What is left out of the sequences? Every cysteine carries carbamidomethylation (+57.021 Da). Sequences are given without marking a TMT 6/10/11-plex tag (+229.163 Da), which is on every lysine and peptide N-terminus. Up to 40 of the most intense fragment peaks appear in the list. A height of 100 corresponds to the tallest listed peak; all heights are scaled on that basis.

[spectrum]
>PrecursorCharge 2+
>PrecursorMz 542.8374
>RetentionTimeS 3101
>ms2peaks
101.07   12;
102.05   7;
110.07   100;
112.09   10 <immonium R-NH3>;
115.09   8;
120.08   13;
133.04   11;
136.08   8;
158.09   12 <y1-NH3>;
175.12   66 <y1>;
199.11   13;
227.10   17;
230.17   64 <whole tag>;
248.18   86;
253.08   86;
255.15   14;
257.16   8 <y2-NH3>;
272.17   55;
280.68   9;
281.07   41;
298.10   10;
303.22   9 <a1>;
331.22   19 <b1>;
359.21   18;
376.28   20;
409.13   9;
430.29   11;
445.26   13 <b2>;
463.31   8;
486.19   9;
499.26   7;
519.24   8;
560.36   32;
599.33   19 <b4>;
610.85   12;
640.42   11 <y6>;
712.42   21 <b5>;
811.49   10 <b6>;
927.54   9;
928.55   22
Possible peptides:
1) TNPGLVVR | 0.99
Formula: C45[13C]4H86N13[15N]O13
Mass error: -0.1 ppm
Intensity explained: 28%
Bonds covered: 6 of 7
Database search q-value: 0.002
Order taken from the database: P3-G4

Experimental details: Sampled organism(s): Canis lupus. Digestion protease: trypsin. Spectrometer: Q Exactive.